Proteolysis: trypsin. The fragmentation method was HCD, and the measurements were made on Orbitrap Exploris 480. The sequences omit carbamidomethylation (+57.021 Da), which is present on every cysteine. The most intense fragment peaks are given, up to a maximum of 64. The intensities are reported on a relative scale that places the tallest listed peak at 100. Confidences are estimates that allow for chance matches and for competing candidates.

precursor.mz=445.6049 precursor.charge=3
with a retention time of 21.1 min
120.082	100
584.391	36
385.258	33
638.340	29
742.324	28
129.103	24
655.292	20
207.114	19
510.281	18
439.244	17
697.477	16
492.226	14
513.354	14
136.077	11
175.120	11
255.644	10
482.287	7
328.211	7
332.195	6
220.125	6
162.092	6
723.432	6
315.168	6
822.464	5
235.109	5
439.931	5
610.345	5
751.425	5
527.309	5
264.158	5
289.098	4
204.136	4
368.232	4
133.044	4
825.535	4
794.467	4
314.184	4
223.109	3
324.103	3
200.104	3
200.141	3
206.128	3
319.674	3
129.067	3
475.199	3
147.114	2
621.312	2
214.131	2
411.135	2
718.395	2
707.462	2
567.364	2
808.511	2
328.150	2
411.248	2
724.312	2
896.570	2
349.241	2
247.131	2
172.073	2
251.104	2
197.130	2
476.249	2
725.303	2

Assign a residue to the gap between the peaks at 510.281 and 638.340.
The two peaks differ by 128.059; this matches glutamine (Q), residue mass 128.059.

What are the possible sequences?
RGPQAQIAKPIR
How sure: 0.99

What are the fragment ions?
mz,ion
584.39,y(5)
385.26,y(3)
638.34,b(6)
510.28,b(5)
439.24,b(4)
697.48,y(6)
513.35,y(4)
175.12,y(1)
255.64,b(5)^2
482.29,a(5)
220.13,b(4)^2
723.43,a(7)
822.46,b(8)
439.93,parent-NH3^3
610.35,a(6)
751.43,b(7)
368.23,y(3)-NH3
825.54,y(7)
794.47,a(8)
200.10,QA internal
200.14,AK internal
319.67,b(6)^2
621.31,b(6)-NH3
214.13,b(2)
567.36,y(5)-NH3
808.51,y(7)-NH3
411.25,a(4)
896.57,y(8)
349.24,y(6)^2
247.13,b(5)-NH3^2

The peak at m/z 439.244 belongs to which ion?
The peak at m/z 439.244 belongs to b(4), i.e. the first 4 residues (RGPQ), charge 1+.

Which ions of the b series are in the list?
b2, b4, b5, b6, b7 and b8.